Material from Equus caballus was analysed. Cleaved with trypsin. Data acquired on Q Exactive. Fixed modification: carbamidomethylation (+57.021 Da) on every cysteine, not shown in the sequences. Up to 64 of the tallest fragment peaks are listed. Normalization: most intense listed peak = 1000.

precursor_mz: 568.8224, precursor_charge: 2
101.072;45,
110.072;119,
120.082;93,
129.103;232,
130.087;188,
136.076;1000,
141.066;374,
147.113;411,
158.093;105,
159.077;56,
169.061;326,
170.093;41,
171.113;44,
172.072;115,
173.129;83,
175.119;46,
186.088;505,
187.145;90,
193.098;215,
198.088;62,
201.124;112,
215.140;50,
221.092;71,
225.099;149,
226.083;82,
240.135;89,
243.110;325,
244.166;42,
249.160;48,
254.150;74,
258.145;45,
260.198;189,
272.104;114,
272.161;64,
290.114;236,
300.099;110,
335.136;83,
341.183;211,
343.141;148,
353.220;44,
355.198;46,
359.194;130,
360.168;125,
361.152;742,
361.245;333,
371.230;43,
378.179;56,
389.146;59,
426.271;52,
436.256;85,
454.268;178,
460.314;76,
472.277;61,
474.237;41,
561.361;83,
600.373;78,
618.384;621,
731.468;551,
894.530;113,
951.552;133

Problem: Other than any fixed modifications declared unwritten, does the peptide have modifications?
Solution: No, nothing to report.

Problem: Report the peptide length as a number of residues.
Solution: Number of residues: 11.

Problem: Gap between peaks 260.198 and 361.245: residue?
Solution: The separation is 101.047, consistent with threonine (T) at residue mass 101.048.

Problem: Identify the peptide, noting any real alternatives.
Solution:
1) ANGYLGTVTIK (very strong, 99%)

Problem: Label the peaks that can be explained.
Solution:
ion	m/z
imm. Y	136.076
y6	618.384
y7	731.468
b2	186.088
y1	147.113
GT-H2O internal	141.066
y3	361.245
b2-NH3	169.061
b3	243.110
y1-H2O	129.103
GY-CO internal	193.098
y2	260.198
y1-NH3	130.087
b3-H2O	225.099
y9	951.552
GTVT internal	359.194
NG internal	172.072
y8	894.530
TV internal	201.124
a2	158.093
TI-CO internal	187.145
GTV-H2O internal	240.135
y5	561.361
TV-CO internal	173.129
NGY internal	335.136
b3-NH3	226.083
y6-H2O	600.373
y4	460.314
LGT-H2O internal	254.150
GY internal	221.092
LGT internal	272.161
b4-NH3	389.146
GT internal	159.077
TI internal	215.140
GTV internal	258.145
LG internal	171.113
LGTV internal	371.230